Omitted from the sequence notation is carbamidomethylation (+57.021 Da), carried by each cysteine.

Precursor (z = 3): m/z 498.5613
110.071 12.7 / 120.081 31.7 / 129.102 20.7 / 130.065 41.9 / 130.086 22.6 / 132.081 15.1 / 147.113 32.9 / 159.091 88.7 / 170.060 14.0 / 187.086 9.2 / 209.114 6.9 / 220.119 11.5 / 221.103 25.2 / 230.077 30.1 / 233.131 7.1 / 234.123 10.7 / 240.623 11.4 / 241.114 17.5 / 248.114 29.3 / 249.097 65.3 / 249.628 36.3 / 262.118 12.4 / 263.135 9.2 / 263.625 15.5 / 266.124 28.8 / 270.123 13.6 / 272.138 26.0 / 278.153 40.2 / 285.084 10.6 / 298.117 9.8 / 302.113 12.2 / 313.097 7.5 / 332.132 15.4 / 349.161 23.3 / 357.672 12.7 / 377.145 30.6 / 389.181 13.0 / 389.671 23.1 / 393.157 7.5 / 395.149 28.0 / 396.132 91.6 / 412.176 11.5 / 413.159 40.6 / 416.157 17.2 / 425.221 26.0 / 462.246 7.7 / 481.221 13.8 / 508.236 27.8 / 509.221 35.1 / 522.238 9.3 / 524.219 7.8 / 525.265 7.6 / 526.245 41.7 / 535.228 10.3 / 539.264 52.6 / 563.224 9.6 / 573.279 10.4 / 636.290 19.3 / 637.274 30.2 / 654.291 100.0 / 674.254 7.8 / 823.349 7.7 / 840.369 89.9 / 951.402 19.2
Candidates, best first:
1. QHM[Oxidation]LQWDNFMK (confidence 0.99)
Modified residues: oxidation on M3 | Error: +2.0 ppm | Share of listed intensity explained: 64% | Protein's organism: Homo sapiens | Residues whose order the peaks leave open: Q1-H2, Q5-D7
What each peak is:
b3-NH3	396.132
Imm-W	159.091
b2-NH3	249.097
y4	539.264
b4	526.245
b3	413.159
y2	278.153
b4-NH3	509.221
y1	147.113
Imm-F	120.081
internal DNF	377.145
b5-NH3	637.274
internal DN	230.077
b2-H2O	248.114
b2	266.124
b3-H2O	395.149
b4-H2O	508.236
y3	425.221
b3-CH4SO	349.161
y1-NH3	130.086
y1-H2O	129.102
b5-H2O	636.290
y7-NH3	951.402
internal WDN	416.157
b4²⁺	263.625
Imm-H	110.071
internal NF	262.118
internal WD	302.113
b6-NH3²⁺	412.176
internal NF-CO	234.123
b8²⁺	535.228
internal WDNF	563.224
y4-NH3	522.238
b4-CH4SO	462.246
b6-NH3	823.349
internal NFM	393.157

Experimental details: Sample from Homo sapiens. The digesting enzyme was trypsin. MS/MS fragmentation: HCD.